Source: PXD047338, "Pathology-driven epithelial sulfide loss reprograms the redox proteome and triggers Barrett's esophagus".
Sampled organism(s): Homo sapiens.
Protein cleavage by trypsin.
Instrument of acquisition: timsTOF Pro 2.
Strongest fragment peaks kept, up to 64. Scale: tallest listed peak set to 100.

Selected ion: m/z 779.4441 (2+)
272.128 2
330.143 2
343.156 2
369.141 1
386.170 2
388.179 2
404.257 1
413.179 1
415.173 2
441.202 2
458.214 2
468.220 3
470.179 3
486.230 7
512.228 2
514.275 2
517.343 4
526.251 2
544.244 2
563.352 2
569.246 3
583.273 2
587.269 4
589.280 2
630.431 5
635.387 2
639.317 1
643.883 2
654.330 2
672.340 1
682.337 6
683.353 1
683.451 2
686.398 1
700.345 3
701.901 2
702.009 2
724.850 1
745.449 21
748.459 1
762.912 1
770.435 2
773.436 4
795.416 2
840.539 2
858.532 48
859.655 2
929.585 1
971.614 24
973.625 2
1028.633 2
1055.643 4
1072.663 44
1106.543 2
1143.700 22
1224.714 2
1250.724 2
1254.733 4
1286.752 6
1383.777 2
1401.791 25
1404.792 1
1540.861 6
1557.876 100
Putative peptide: GVDE(+14.02)ATIIDILTKR
Probability correct: 0.90
Formula: C68H120N18O23
Error: -2.4 ppm
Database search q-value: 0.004
Taxon: Homo sapiens
Labelled peaks: 1557.876 = prec, 858.532 = y7, 1072.663 = y9, 1401.791 = y12, 971.614 = y8, 1143.700 = y10, 745.449 = y6, 682.337 = b7-H2O, 1286.752 = y11, 630.431 = y5, 587.269 = b6, 517.343 = y4, 1055.643 = y9-NH3, 569.246 = b6-H2O, 700.345 = b7, 272.128 = b3, 1383.777 = b13, 643.883 = y11^2+, 415.173 = b4, 770.435 = prec-H2O^2+, 563.352 = y10-H2O^2+, 795.416 = b8-H2O, 840.539 = y7-H2O, 404.257 = y3